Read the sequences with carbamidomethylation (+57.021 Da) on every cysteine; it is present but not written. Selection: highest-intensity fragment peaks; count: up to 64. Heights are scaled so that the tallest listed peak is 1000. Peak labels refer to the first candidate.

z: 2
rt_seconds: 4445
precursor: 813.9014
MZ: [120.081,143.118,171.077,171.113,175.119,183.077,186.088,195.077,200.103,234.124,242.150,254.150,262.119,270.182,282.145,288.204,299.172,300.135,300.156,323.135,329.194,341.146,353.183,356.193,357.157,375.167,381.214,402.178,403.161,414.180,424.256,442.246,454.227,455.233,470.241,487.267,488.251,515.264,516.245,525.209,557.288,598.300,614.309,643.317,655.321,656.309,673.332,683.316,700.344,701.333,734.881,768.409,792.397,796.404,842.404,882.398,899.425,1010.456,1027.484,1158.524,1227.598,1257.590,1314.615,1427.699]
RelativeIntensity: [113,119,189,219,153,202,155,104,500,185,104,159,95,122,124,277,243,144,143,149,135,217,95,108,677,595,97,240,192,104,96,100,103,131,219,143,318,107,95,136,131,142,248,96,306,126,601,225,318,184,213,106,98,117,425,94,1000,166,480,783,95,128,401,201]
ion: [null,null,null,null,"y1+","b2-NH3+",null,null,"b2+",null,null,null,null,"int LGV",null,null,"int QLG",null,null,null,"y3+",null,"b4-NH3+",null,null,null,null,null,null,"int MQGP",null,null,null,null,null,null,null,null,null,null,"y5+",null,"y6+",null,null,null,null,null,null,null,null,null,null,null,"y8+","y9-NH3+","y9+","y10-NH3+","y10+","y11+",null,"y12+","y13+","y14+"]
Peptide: AQLGVMQGPMGPMGPR
Confidence: 99%
Alternatives: n/a
Modified residues: none | Molecular formula: C68H115N21O19S3 | Monoisotopic mass: 1625.7840 Da | Error: +2.6 ppm | Share of listed intensity explained: 40% | Source protein: Collagen alpha-1(II) chain (COL2A1, P02458) | Protein positions: 194-209 | Neutral mass: 1625.788 Da | Termini: one end was not made by the enzyme | Order not shown by the fragments: A1-Q2, P9-M10, P12-M13, G14-P15

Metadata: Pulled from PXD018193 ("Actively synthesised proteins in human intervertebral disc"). The specimen is from Homo sapiens. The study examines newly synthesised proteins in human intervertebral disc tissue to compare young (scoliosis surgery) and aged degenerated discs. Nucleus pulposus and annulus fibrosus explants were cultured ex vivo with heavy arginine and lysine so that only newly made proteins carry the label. The sample: material: nucleus pulposus; clinical group: adolescent idiopathic scoliosis (young, non-degenerated); treatment: ex vivo explant culture with heavy arginine and lysine in hypoxia (1% oxygen); time: 7 days; medium: arginine- and lysine-free alpha-MEM with 10% dialysed FBS, Arg6 and Lys4. Protease used: trypsin. Mass spectrometer Orbitrap Fusion Lumos, fragmentation HCD.